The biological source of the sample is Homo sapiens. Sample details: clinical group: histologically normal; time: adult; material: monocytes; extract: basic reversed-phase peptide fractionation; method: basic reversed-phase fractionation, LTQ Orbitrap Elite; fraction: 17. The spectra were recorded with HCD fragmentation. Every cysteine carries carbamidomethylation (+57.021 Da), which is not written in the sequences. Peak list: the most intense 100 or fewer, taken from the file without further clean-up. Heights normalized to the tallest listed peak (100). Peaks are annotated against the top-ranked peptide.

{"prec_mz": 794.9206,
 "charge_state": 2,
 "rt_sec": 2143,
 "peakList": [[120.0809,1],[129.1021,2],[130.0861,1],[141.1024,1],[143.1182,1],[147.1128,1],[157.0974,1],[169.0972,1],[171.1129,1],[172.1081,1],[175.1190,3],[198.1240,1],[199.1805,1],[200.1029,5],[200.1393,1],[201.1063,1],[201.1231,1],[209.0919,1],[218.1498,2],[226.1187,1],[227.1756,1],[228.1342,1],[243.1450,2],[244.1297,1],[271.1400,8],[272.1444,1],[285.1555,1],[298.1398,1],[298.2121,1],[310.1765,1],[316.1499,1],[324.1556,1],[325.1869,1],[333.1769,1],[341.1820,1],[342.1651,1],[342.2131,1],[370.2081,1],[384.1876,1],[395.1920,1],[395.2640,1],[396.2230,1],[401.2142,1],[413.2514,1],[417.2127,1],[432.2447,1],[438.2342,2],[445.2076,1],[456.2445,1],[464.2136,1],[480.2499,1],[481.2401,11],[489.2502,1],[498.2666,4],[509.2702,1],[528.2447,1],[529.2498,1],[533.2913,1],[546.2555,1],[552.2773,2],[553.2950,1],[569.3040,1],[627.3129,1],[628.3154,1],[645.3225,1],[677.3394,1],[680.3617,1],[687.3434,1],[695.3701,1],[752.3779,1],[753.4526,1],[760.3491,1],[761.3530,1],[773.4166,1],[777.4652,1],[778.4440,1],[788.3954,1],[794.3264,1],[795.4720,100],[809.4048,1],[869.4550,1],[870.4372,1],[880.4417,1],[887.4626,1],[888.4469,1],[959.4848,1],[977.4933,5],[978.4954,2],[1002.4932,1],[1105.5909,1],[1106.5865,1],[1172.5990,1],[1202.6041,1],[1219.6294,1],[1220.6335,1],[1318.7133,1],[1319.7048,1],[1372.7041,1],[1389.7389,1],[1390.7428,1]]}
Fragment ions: 120.0809 imm F, 129.1021 y1-H2O, 130.0861 y1-NH3, 141.1024 int PA-CO, 143.1182 int VA-CO, 147.1128 y1, 169.0972 int PA, 171.1129 int VA, 172.1081 a2, 200.1029 b2, 200.1393 y2-H2O, 201.1063 b2 iso1, 201.1231 y2-NH3, 218.1498 y2, 243.1450 a3, 271.1400 b3, 272.1444 b3 iso1, 285.1555 int AVN, 298.1398 int PAE, 316.1499 y3-NH3, 333.1769 y3, 342.2131 a4, 370.2081 b4, 413.2514 int AVNK, 432.2447 y4, 445.2076 int PAEF, 480.2499 y9-H2O++, 489.2502 y9++, 533.2913 y5, 546.2555 int PAEFT, 553.2950 y10++, 645.3225 int PAEFTV, 677.3394 b13-H2O++, 680.3617 y6, 695.3701 y13++, 809.4048 y7, 880.4417 y8, 959.4848 y9-H2O, 977.4933 y9, 978.4954 y9 iso1, 1105.5909 y10, 1106.5865 y10 iso1, 1202.6041 y11-NH3, 1219.6294 y11, 1220.6335 y11 iso1, 1372.7041 y13-NH3, 1389.7389 y13, 1390.7428 y13 iso1
Sequence: [Carbamyl]-GVAVNKPAEFTVDAK [high, 99%]
Intensity explained: 25% | Order not fixed by the main ion series: G1-V2